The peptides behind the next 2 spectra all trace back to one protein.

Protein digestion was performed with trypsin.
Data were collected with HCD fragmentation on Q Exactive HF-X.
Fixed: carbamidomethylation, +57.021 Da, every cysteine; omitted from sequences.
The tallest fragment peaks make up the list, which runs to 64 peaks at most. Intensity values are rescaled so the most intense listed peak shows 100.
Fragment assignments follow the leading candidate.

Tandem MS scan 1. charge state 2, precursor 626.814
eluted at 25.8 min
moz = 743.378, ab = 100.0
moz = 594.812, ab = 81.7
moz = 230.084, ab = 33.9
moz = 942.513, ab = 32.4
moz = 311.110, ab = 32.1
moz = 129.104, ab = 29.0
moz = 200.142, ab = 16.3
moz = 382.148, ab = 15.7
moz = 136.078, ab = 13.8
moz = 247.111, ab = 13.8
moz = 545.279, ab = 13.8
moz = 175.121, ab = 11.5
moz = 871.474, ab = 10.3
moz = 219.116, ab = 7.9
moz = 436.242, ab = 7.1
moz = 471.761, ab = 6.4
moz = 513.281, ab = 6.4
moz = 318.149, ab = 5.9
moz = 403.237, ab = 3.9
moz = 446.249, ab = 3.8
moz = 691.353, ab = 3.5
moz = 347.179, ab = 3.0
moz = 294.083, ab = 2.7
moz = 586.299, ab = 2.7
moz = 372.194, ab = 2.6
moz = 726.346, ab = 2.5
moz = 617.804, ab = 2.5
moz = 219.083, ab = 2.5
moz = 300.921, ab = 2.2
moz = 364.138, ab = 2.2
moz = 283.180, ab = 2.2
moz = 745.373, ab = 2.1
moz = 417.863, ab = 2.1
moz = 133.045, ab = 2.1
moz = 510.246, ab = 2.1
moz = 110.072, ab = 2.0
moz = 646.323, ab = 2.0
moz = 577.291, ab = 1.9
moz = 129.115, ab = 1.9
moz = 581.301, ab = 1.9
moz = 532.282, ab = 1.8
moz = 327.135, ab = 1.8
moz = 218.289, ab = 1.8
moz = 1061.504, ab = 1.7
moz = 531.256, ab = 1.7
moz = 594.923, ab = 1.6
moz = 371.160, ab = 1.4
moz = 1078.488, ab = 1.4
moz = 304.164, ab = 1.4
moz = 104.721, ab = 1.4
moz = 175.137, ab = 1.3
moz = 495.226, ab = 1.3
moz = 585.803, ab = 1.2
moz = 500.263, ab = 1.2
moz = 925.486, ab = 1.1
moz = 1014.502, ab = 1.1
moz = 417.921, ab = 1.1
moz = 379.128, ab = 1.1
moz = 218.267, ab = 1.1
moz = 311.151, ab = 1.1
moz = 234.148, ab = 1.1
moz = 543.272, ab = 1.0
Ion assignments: 129.115 = imm. R; 136.078 = imm. Y; 175.121 = y1; 200.142 = internal AK; 219.083 = internal M(+15.99)A; 247.111 = b2-CH4SO; 304.164 = y2; 311.110 = b2; 318.149 = b3-CH4SO; 347.179 = internal M(+15.99)AK; 364.138 = b3-H2O; 372.194 = y6^2; 382.148 = b3; 403.237 = y3; 436.242 = y7^2; 446.249 = b4-CH4SO; 471.761 = y8^2; 510.246 = b4; 513.281 = y9-CH4SO^2; 532.282 = y4; 545.279 = y9^2; 594.812 = precursor-CH4SO^2; 617.804 = precursor-H2O^2; 646.323 = y5; 726.346 = y6-NH3; 743.378 = y6; 871.474 = y7; 925.486 = y8-NH3; 942.513 = y8; 1014.502 = b9-CH4SO
Potential peptides:
#1 YM(+15.99)AKPNEVER - 99%

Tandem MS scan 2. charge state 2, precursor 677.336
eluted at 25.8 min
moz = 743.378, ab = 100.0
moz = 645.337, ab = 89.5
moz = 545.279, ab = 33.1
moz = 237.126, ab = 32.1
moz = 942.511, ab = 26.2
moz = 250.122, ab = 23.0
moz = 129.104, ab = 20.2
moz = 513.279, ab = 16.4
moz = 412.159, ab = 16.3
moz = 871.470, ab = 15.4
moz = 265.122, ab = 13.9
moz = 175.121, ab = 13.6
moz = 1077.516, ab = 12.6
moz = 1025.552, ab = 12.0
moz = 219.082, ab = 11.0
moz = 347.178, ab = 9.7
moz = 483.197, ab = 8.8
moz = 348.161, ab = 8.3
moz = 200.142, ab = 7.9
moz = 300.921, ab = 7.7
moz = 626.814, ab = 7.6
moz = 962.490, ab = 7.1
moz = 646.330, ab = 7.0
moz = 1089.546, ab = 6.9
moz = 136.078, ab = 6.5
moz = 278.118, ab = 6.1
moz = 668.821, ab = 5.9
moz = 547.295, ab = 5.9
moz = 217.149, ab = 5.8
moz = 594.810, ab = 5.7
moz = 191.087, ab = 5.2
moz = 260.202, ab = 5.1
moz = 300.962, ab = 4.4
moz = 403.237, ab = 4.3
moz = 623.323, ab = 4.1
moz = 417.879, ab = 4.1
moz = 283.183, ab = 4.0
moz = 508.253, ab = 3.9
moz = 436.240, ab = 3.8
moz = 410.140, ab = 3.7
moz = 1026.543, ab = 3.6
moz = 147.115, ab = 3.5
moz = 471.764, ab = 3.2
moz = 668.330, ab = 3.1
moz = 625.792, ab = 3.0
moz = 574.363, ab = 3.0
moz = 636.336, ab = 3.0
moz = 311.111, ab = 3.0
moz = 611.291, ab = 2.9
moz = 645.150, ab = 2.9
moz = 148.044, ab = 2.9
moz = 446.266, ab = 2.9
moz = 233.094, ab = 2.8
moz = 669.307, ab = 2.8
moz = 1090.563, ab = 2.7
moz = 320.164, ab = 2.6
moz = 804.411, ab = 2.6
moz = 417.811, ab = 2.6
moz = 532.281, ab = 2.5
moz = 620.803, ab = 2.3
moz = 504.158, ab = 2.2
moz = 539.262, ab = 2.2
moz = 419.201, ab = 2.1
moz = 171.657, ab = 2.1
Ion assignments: 136.078 = imm. Y; 175.121 = y1; 191.087 = internal M(+15.99)A-CO; 200.142 = internal AK; 219.082 = internal M(+15.99)A; 237.126 = a2; 265.122 = b2; 311.111 = internal YM(+15.99); 347.178 = internal M(+15.99)AK; 348.161 = b3-CH4SO; 403.237 = y3; 412.159 = b3; 419.201 = b4-CH4SO; 436.240 = y7^2; 471.764 = y8^2; 483.197 = b4; 513.279 = y9-CH4SO^2; 532.281 = y4; 545.279 = y9^2; 547.295 = b5-CH4SO; 594.810 = y10-CH4SO^2; 611.291 = b5; 626.814 = y10^2; 645.337 = precursor-CH4SO^2; 646.330 = y5; 668.330 = precursor-H2O^2; 668.821 = precursor-NH3^2; 743.378 = y6; 871.470 = y7; 942.511 = y8; 1025.552 = y9-CH4SO; 1089.546 = y9
Potential peptides:
#1 TYM(+15.99)AKPNEVER - 99%

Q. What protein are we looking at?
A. Large ribosomal subunit protein uL13 (rplM, A0AAW9JRP5, Carnobacterium maltaromaticum).

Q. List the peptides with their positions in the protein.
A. TYMAKPNEVER (4-14), YMAKPNEVER (5-14).

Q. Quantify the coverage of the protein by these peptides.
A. 7% coverage, from 11 of 147 residues.